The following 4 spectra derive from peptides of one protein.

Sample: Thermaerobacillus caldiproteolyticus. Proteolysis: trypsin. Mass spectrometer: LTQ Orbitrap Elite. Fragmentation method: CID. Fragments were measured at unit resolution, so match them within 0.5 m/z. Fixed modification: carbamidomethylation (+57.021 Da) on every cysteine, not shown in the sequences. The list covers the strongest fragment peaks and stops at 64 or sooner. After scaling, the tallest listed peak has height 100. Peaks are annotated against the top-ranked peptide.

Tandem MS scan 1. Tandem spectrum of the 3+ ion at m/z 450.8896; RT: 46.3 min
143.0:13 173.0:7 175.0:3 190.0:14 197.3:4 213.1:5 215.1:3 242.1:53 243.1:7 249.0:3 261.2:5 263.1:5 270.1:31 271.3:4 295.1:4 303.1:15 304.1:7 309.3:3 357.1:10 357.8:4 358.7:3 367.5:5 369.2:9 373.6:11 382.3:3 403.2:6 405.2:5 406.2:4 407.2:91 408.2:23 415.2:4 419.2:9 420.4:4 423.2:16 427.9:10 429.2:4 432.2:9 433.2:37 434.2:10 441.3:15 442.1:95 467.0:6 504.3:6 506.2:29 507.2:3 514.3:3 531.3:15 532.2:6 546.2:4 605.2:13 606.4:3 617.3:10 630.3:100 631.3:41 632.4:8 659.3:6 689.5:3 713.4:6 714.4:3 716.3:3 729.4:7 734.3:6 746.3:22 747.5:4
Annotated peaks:
mz,ion
407.2,b3+
506.2,y4+
408.2,b3+ 13C
746.3,b6+
423.2,b7++
303.1,y5++
605.2,y5+
373.6,b6++
617.3,b5+
419.2,y3+
504.3,b4+
734.3,y6+
606.4,y5+ 13C
507.2,y4+ 13C
Suggested sequence: KYDPLEVSDER
Estimated probability: 0.99
Competing matches: none

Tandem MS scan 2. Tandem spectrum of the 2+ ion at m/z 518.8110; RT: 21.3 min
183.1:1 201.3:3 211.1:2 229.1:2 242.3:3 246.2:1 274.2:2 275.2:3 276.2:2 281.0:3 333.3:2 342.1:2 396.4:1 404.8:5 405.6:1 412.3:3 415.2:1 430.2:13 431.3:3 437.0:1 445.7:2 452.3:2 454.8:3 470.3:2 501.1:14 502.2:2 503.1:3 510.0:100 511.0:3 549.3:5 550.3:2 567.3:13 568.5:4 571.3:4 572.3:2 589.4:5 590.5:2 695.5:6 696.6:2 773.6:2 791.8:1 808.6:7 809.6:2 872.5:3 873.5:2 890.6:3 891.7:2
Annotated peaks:
mz,ion
510.0,p-H2O++
430.2,y4+
567.3,y5+
808.6,y7+
695.5,y6+
589.4,b5-H2O+
404.8,y7++
549.3,y5-H2O+
201.3,a2+
431.3,y4+ 13C
872.5,b8-H2O+
412.3,y4-H2O+
590.5,b5-H2O+ 13C
809.6,y7+ 13C
229.1,b2+
696.6,y6+ 13C
470.3,b4+
452.3,b4-H2O+
333.3,y3+
246.2,y2+
Suggested sequence: EVLKHPSVK
Estimated probability: 0.99
Competing matches: none

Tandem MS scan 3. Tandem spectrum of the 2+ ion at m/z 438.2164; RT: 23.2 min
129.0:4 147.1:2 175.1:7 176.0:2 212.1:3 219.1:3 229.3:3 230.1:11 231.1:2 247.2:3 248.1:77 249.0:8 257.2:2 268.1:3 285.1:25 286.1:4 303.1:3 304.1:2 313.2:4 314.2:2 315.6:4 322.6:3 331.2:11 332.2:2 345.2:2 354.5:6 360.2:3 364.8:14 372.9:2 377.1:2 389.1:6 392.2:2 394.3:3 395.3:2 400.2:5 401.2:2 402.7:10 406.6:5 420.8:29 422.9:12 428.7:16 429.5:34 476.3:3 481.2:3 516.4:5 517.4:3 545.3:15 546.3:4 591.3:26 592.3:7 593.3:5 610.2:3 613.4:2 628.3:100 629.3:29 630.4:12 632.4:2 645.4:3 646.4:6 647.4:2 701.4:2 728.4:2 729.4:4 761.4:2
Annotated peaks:
mz,ion
628.3,b5+
248.1,y2+
429.5,p-H2O++
629.3,b5+ 13C
591.3,y5+
285.1,b2+
364.8,y6++
230.1,y2-H2O+
592.3,y5+ 13C
400.2,b3+
729.4,b6+
476.3,y4+
610.2,b5-H2O+
701.4,a6+
147.1,y1+
257.2,a2+
401.2,b3+ 13C
Suggested sequence: FHDIDTK
Estimated probability: 0.99
Competing matches: none

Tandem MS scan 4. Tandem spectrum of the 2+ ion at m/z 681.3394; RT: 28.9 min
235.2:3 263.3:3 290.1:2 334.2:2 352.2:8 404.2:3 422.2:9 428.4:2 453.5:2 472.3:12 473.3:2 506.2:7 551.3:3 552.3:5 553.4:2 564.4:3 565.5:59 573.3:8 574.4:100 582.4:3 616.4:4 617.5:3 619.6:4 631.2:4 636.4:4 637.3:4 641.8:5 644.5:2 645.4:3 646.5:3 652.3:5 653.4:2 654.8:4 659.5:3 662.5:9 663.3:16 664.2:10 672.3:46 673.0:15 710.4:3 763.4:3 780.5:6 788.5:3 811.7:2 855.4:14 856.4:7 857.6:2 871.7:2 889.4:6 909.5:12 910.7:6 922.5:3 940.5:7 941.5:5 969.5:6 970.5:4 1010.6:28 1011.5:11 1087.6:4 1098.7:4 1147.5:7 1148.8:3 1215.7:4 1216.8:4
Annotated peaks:
mz,ion
574.4,y9++
565.5,y9-H2O++
672.3,p-H2O++
1010.6,y8+
909.5,y7+
1011.5,y8+ 13C
422.2,y3+
352.2,b3+
1147.5,y9+
940.5,b8+
780.5,y6+
910.7,y7+ 13C
652.3,y5+
941.5,b8+ 13C
1087.6,b9+
1215.7,b10+
922.5,b8-H2O+
582.4,b5+
404.2,y3-H2O+
564.4,b5-H2O+
551.3,y4+
710.4,b6+
763.4,y6-NH3+
334.2,b3-H2O+
653.4,y5+ 13C
Suggested sequence: TLHTEQTEFQK
Estimated probability: 0.99
Competing matches: none

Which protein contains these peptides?
Polyamine aminopropyltransferase (speE, A0A7W0BXX1).

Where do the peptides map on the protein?
TLHTEQTEFQK (22-32), EVLKHPSVK (92-100), KYDPLEVSDER (236-246), FHDIDTK (247-253).

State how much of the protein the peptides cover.
Coverage 14% (38/275 residues).